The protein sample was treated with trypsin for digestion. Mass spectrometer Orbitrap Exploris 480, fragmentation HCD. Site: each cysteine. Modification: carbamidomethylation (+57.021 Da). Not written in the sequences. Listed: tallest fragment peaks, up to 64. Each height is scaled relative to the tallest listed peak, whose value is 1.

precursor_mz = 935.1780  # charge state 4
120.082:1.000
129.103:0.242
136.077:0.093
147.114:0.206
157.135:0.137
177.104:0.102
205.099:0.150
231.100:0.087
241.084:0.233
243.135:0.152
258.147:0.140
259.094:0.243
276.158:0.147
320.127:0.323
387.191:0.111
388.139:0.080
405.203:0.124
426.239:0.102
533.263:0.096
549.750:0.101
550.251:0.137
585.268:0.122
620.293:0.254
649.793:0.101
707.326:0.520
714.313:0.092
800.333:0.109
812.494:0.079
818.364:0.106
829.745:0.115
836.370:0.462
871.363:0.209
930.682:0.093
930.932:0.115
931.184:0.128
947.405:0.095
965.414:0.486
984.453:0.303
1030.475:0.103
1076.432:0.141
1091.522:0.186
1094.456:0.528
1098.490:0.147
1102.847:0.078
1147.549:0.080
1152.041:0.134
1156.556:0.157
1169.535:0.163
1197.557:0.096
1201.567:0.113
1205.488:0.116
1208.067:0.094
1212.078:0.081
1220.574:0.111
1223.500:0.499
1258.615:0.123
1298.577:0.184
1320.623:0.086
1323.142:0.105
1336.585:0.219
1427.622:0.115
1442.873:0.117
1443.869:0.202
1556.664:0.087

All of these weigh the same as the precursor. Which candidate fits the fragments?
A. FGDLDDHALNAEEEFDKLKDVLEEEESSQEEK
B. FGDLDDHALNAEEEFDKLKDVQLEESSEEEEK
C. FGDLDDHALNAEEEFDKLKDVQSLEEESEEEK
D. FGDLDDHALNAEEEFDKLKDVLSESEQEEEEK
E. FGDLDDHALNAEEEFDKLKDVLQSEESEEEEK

FGDLDDHALNAEEEFDKLKDVLEEEESSQEEK, labeled A.

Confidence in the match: near certain, 99%
Fragment assignments:
imm. F 120.082
y1-18 129.103
y1 147.114
a2 177.104
b2 205.099
internal-EE-28 231.100
internal-EE-18 241.084
internal-LE 243.135
y2-18 258.147
internal-EE 259.094
y2 276.158
b3 320.127
y3-18 387.191
internal-EEE 388.139
y3 405.203
y4 533.263
b10^2 549.750
b10^2+i 550.251
b11^2 585.268
y5 620.293
b12^2 649.793
y6 707.326
b13^2 714.313
b7 800.333
y7-18 818.364
y7 836.370
b8 871.363
prec-18^4 930.682
prec-17^4 930.932
prec-17^4+i 931.184
y8-18 947.405
y8 965.414
b9 984.453
b18^2 1030.475
y18^2 1091.522
y9 1094.456
b10 1098.490
y19-17^2 1147.549
b20^2 1152.041
b11 1169.535
y31^3 1197.557
b21^2 1201.567
y10-18 1205.488
y20^2 1220.574
y10 1223.500
b12 1298.577
y22^2 1320.623
y11 1336.585
b13 1427.622
b14 1556.664